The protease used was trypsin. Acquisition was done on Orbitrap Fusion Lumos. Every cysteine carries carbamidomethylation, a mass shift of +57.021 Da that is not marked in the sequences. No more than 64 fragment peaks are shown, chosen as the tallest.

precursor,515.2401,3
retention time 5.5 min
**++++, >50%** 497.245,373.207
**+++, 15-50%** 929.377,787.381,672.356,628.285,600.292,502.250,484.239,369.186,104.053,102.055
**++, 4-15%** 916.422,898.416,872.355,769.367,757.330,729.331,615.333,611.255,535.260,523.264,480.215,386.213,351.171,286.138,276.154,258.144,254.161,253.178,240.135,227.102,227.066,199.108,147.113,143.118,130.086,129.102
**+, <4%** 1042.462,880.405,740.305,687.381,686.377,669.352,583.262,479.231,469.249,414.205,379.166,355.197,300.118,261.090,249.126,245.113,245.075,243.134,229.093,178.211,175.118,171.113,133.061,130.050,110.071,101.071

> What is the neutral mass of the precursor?
In daltons, 1542.698, from (m/z − 1.00728) × 3.

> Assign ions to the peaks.
imm(Q) 101.07, imm(E) 102.06, imm(M) 104.05, y(1)-H2O 129.10, y(1)-NH3 130.09, int GL-CO 143.12, y(1) 147.11, int GL 171.11, int EP-CO 199.11, int ED-H2O 227.07, int EP 227.10, int LE 243.13, int ED 245.08, b(4) 2+ 249.13, b(2) 254.16, y(2)-H2O 258.14, int ME 261.09, y(2) 276.15, int DGL 286.14, y(3)-H2O 355.20, b(3) 369.19, y(3) 373.21, b(6) 2+ 379.17, a(4) 469.25, b(4)-H2O 479.23, b(4)-NH3 480.22, y(4)-H2O 484.24, b(4) 497.25, y(4) 502.25, a(5) 600.29, b(5)-NH3 611.26, y(5) 615.33, b(5) 628.29, y(6) 672.36, a(6) 729.33, b(6)-NH3 740.31, b(6) 757.33, y(7)-H2O 769.37, y(7) 787.38, b(7) 872.36, y(8)-H2O 898.42, y(8) 916.42, b(8) 929.38, b(9) 1042.46

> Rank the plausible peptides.
1. RPDQMEDGLEPEK (0.99)

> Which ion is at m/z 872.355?
The ion b(7) gives the peak at m/z 872.355; it corresponds to the first 7 residues (RPDQMED), charge 1+.